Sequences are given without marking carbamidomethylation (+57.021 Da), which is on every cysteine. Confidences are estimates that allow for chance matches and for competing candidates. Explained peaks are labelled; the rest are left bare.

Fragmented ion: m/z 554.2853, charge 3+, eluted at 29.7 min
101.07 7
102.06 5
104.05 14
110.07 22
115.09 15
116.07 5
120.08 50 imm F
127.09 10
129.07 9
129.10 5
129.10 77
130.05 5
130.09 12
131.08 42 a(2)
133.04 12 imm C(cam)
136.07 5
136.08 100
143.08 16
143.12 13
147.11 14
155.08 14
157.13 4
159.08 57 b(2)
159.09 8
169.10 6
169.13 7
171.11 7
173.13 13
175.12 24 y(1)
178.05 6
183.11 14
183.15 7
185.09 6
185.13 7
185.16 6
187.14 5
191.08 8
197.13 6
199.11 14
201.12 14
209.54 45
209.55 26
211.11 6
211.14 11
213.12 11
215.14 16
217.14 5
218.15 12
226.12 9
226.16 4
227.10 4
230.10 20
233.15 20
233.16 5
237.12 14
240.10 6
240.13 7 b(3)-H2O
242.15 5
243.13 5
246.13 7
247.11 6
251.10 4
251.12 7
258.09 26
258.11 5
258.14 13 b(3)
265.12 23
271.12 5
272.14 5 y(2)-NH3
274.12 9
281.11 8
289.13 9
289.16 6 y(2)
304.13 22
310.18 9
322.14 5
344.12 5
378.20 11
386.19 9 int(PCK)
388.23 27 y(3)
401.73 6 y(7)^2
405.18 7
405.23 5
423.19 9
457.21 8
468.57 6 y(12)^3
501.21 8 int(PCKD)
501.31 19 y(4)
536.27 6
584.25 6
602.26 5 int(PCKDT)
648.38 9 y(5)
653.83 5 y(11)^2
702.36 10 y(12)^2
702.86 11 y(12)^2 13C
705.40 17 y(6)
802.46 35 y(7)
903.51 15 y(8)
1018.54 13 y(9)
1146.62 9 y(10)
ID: SAVPCKDTPGFIVNR (prob. 99%)
Mods: only the fixed ones; Calculated monoisotopic mass: 1659.8403 Da; Precursor error: -3.7 ppm; Measured neutral mass: 1659.834 Da; Residues whose order the peaks leave open: S1-A2

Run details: The sample analysed here came from Macrostomum lignano. Sample conditions: strain: DV1. Digested with trypsin. Spectra were recorded on Q Exactive using HCD fragmentation.